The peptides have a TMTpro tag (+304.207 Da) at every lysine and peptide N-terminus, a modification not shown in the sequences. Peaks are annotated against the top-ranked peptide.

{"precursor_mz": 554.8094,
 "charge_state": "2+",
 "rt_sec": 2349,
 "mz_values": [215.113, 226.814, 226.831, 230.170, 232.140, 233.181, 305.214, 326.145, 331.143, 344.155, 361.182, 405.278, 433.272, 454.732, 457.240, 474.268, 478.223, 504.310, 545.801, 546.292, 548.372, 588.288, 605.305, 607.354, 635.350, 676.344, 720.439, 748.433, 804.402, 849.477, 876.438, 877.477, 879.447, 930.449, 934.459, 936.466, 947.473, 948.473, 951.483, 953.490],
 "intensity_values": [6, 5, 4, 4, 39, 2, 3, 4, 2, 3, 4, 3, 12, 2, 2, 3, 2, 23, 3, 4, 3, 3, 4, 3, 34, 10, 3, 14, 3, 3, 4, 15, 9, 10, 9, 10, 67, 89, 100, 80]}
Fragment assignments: 232.14 = y2 | 635.35 = b3 | 504.31 = b2 | 877.48 = b5 | 748.43 = b4 | 433.27 = b1 | 676.34 = y6 | 215.11 = y2-NH3 | 361.18 = y3 | 546.29 = p-NH3++ | 605.31 = y5 | 344.16 = y3-NH3 | 607.35 = a3 | 720.44 = a4 | 474.27 = y4 | 305.21 = intact tag | 849.48 = a5 | 545.80 = p-H2O++ | 405.28 = a1 | 457.24 = y4-NH3
Ranked matches:
1. QAMIEGR	high
Molecular formula: C40[13C]7H82N12[15N]2O14S
Monoisotopic mass: 1107.6031 Da
Backbone bonds with an ion: 5 of 6
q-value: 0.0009
From protein: Transcription elongation factor GreA (greA, Q6ML22)
Residues: 60-66
Precursor neutral mass: 1107.604 Da

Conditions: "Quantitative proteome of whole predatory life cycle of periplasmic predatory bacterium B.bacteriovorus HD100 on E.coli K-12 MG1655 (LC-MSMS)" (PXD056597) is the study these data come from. The sample was taken from Bdellovibrio bacteriovorus HD100. Sample details: strain: HD100 and K-12 MG1655; material: cell pellet; genotype: wild type; medium: Ca/HEPES buffer. The proteins were cleaved with trypsin. Mass spectrometer used: Orbitrap Fusion Lumos.